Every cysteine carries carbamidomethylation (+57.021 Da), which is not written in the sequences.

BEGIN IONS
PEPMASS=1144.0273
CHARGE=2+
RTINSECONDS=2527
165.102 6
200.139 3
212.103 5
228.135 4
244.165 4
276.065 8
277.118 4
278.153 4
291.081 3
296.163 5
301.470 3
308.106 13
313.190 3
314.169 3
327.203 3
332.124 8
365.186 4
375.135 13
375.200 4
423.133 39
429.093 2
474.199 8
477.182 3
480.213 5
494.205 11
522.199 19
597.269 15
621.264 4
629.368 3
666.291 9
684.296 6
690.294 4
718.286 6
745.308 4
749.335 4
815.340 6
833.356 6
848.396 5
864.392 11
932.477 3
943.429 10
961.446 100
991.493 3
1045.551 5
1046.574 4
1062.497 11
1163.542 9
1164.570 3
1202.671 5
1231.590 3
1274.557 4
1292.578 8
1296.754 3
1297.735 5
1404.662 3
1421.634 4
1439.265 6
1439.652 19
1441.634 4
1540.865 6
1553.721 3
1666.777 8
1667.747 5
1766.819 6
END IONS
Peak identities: 278.15 [y2], 365.19 [y3], 480.21 [y4], 666.29 [y5], 864.39 [y7], 961.45 [y8], 1062.50 [y9], 1163.54 [y10], 1292.58 [y11], 1439.65 [y12], 1666.78 [y14], 308.11 [b2], 423.13 [b3], 522.20 [b4], 621.26 [b5], 848.40 [b7], 749.34 [y6-H2O], 943.43 [y8-H2O], 1421.63 [y12-H2O], 718.29 [b6-NH3], 494.21 [a4], 200.14 [int NI-CO], 228.14 [int NI], 276.07 [int CD], 277.12 [int FE], 296.16 [int TPP], 314.17 [int DVV], 327.20 [int VNI], 375.14 [int CDV], 375.20 [int NIF], 474.20 [int CDVV], 597.27 [int PPTWD], 684.30 [int PPTWDS]
Call: FCDVVNIFETTPPTWDSMK
How sure: near certain
Other candidates: none
Molecular formula: C103H151N23O32S2
Share of listed intensity explained: 74%
Backbone bonds with an ion: 14 of 18
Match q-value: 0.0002
Organism: Toxoplasma gondii
Precursor neutral mass: 2286.040 Da

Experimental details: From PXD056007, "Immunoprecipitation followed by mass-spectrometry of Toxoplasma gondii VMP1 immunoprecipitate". Species of origin: Toxoplasma gondii RH. Tachyzoites lysed in NP-40 buffer; anti-HA immunoprecipitation with protein A/G magnetic beads; short SDS-PAGE, in-gel trypsin digestion; LC-MS/MS on Q Exactive HF with HCD fragmentation. Sample details: strain: RH TIR1; material: tachyzoites grown in human foreskin fibroblasts; genotype: VMP1 auxin-inducible degron, HA-tagged; treatment: no auxin (IAA); time: 48 h post-infection; extract: anti-HA immunoprecipitate. The protease used was trypsin. Peptides were fragmented with HCD and the spectra were recorded on Q Exactive HF.